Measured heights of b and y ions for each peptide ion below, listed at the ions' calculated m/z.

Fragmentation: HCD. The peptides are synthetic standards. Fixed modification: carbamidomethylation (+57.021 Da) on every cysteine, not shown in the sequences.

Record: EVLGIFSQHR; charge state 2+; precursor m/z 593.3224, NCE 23
175.119 60 y1+
229.118 320 b2+
312.178 80 y2+
337.672 20 y5++
342.202 100 b3+
394.214 30 y6++
399.224 210 b4+
422.725 200 y7++
440.236 60 y3+
479.267 999 y8++
512.308 170 b5+
527.268 240 y4+
528.801 80 y9++
659.376 30 b6+
674.337 759 y5+
787.421 110 y6+
844.442 420 y7+
957.526 240 y8+
1011.526 30 b9+

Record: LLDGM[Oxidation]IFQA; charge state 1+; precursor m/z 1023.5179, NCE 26
218.114 90 y2+
227.175 30 b2+
342.202 40 b3+
365.182 130 y3+
399.224 40 b4+
478.266 40 y4+
546.259 999 b5+
625.301 50 y5+
659.343 599 b6+
682.323 30 y6+
797.350 40 y7+
806.412 340 b7+
910.434 30 y8+
934.470 320 b8+

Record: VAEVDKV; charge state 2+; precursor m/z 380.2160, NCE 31
118.086 141 y1+
171.113 764 b2+
246.181 999 y2+
300.155 235 b3+
361.208 893 y3+
460.277 470 y4+
589.319 505 y5+
642.346 118 b6+
660.356 776 y6+

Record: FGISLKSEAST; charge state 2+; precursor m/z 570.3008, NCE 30
120.066 929 y1+
205.097 470 b2+
207.098 500 y2+
318.181 150 b3+
405.213 180 b4+
431.737 50 b8++
467.256 50 b9++
494.209 40 y5+
510.772 40 b10++
518.297 60 b5+
622.304 340 y6+
646.392 60 b6+
733.424 70 b7+
735.388 270 y7+
822.420 999 y8+
862.467 160 b8+
933.504 509 b9+
935.504 170 y9+
992.526 280 y10+
1020.536 180 b10+

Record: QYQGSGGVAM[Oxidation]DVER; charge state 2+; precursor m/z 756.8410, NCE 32
175.119 270 y1+
292.129 480 b2+
304.162 190 y2+
403.230 410 y3+
420.188 250 b3+
446.713 20 y8++
477.209 30 b4+
518.257 280 y4+
564.241 10 b5+
611.280 50 y12++
665.292 280 y5+
692.812 20 y13++
736.329 809 y6+
835.398 140 y7+
892.419 280 y8+
949.441 629 y9+
1036.473 320 y10+
1093.494 999 y11+
1221.553 410 y12+
1384.616 20 y13+

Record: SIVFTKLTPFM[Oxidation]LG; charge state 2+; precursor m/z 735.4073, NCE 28
189.123 360 y2+
201.123 999 b2+
300.192 430 b3+
336.159 290 y3+
580.280 689 y5+
641.349 130 b11++
681.328 160 y6+
890.535 689 b8+
922.507 140 y8+
1023.554 210 y9+
1134.656 120 b10+
1170.623 410 y10+
1269.691 370 y11+

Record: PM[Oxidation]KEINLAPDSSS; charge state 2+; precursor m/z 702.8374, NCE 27
106.050 20 y1+
193.082 40 y2+
245.095 50 b2+
280.114 40 y3+
373.190 70 b3+
457.244 30 b8++
492.194 999 y5+
502.233 50 b4+
606.800 70 b11++
615.317 80 b5+
650.316 70 b12++
676.315 40 y7+
729.360 40 b6+
790.358 30 y8+
842.444 130 b7+
913.481 589 b8+
1125.561 20 b10+
1212.593 20 b11+